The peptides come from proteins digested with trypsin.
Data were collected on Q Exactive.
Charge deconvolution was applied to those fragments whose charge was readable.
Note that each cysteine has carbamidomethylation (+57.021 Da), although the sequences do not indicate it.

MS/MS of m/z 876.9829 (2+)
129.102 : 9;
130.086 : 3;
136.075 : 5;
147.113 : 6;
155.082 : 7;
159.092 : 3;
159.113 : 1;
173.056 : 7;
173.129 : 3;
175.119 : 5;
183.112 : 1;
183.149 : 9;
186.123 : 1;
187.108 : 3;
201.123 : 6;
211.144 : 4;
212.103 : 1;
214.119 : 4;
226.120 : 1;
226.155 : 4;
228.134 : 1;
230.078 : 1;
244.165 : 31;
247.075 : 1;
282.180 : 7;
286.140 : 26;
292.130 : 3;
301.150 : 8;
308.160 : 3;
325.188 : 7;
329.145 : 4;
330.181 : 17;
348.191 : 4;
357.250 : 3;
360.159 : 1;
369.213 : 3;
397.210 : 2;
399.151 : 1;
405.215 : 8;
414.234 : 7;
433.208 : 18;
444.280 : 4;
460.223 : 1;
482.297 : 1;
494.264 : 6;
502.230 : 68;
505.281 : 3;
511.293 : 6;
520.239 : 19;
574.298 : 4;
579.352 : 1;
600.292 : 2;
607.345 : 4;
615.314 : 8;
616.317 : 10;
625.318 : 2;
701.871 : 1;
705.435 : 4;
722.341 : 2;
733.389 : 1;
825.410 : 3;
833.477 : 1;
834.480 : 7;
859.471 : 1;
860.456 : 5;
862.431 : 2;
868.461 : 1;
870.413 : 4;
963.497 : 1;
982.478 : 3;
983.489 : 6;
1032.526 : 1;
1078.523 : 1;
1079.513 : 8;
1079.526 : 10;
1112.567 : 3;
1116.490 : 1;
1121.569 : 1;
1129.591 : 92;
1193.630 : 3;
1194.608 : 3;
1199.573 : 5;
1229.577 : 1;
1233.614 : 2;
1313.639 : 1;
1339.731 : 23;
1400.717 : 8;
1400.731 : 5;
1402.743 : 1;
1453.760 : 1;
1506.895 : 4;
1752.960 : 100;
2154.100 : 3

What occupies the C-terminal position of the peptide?
K = lysine.

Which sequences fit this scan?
{"LSVNPIPGIEEVNMIK": "secure"}

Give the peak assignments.
y1-18 at 129.102, y1-17 at 130.086, y1 at 147.113, a2 at 173.129, b2-18 at 183.112, b2 at 201.123, b3-18 at 282.180, int. SVN at 301.150, int. NPI at 325.188, b4-17 at 397.210, b4 at 414.234, b5-17 at 494.264, y4 at 505.281, b5 at 511.293, b6-17 at 607.345, int. PGIEEV at 625.318, y6 at 733.389, y7 at 862.431, prec-17^2 at 868.461, y9 at 1032.526, y10-17 at 1112.567, y10 at 1129.591, y12 at 1339.731, y13 at 1453.760, prec at 1752.960

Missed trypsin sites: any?
None present.

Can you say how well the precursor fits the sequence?
The error is +1.2 ppm, given a calculated m/z of 876.9819.

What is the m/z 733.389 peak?
The peak at m/z 733.389 comes from y6, that is, the last 6 residues (EVNMIK), charge 1+.